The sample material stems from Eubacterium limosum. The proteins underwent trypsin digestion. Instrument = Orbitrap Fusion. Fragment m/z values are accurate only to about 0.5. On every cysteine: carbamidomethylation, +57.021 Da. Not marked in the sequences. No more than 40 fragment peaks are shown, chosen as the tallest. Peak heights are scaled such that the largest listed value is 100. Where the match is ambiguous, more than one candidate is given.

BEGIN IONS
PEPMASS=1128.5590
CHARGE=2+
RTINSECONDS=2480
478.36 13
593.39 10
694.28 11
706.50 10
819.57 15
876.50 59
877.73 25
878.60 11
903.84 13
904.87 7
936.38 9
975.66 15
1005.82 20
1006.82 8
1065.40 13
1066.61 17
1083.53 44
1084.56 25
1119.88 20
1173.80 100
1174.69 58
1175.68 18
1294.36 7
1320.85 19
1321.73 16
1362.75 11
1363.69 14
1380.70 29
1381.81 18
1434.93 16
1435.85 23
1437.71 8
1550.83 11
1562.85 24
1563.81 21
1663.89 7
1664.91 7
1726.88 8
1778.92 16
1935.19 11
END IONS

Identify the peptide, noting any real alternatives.
DMGFSGVQNFPTVGLIDGVFR
Confidence: 99%

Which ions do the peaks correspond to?
478.36 is y4 | 593.39 is y5 | 706.50 is y6 | 819.57 is y7 | 876.50 is y8 | 975.66 is y9 | 1173.80 is y11 | 1320.85 is y12 | 1434.93 is y13 | 1562.85 is y14 | 903.84 is y17++ | 1005.82 is y19++ | 694.28 is b7 | 936.38 is b9 | 1083.53 is b10 | 1380.70 is b13 | 1437.71 is b14 | 1550.83 is b15 | 1663.89 is b16 | 1778.92 is b17 | 1362.75 is b13-H2O | 1363.69 is b13-NH3 | 1935.19 is b19 or y18-H2O | 1119.88 is precursor-H2O++ | 1084.56 is b10 13C | 1174.69 is y11 13C | 1321.73 is y12 13C | 1381.81 is b13 13C | 1563.81 is y14 13C | 1664.91 is b16 13C